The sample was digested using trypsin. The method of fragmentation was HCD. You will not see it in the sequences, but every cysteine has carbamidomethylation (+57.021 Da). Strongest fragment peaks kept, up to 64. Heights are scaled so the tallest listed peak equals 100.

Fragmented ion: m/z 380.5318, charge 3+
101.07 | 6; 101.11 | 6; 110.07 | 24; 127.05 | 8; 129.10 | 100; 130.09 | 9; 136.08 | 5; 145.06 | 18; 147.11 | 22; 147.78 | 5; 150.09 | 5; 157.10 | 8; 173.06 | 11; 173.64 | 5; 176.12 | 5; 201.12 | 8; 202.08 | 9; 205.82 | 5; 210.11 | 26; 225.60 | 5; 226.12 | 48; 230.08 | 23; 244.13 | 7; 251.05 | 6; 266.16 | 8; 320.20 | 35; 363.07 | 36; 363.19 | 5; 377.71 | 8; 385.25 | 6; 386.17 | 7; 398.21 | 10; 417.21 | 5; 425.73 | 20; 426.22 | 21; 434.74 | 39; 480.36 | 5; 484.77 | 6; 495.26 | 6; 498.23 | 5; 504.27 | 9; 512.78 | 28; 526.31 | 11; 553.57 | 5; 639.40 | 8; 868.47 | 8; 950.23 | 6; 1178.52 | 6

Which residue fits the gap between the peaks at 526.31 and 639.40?
Delta = 113.09; match: leucine or isoleucine (L/I) (residue mass 113.08).

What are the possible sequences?
N(+0.98)GVNDIKNHK
Confidence: confident

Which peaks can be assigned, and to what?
{"101.11": "imm. K", "110.07": "imm. H", "129.10": "y1-H2O", "130.09": "y1-NH3", "145.06": "a2", "147.11": "y1", "157.10": "GV internal", "173.06": "b2", "202.08": "ND-CO internal", "230.08": "ND internal", "244.13": "a3", "266.16": "y2-H2O", "320.20": "y5²⁺", "377.71": "y6²⁺", "386.17": "b4", "398.21": "y3", "425.73": "y7-H2O²⁺", "426.22": "y7-NH3²⁺", "434.74": "y7²⁺", "504.27": "y9-NH3²⁺", "512.78": "y9²⁺", "526.31": "y4", "639.40": "y5", "868.47": "y7"}

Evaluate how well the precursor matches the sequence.
The calculated m/z equals 380.5316; accordingly, the error equals +0.4 ppm.

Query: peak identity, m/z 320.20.
m/z 320.20 is due to y5²⁺, that is, the last 5 residues (IKNHK), charge 2+.